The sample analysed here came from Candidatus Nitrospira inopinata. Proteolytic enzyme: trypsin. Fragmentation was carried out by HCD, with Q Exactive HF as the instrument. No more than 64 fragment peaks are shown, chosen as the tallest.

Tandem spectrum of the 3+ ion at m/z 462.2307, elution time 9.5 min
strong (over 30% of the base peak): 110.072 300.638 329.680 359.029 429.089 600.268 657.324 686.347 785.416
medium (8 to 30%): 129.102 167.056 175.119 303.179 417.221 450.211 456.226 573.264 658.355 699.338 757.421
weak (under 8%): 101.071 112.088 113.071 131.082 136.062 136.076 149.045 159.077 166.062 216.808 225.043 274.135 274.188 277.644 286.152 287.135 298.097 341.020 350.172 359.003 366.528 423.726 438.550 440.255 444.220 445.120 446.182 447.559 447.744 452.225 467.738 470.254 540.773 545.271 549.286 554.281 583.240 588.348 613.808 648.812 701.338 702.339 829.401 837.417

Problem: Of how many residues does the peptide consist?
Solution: It has 11 residues.

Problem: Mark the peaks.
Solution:
101.071 → Q immonium
110.072 → H immonium
112.088 → R-NH3 immonium
131.082 → a2
159.077 → b2
175.119 → y1
286.152 → y2-NH3
287.135 → b5++
298.097 → internal-HC[Carbamidomethyl]
300.638 → y4++
303.179 → y2
350.172 → y5++
366.528 → y8+++
438.550 → y10+++
444.220 → b4
446.182 → y3-NH3
456.226 → p-H2O+++
540.773 → y8-NH3++
545.271 → a5
549.286 → y8++
573.264 → b5
583.240 → y4-NH3
600.268 → y4
613.808 → y9++
648.812 → y10-NH3++
657.324 → y10++
658.355 → a6
686.347 → b6
699.338 → y5
757.421 → a7
785.416 → b7

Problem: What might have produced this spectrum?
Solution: ASEREIVHC[Carbamidomethyl]QR (99%)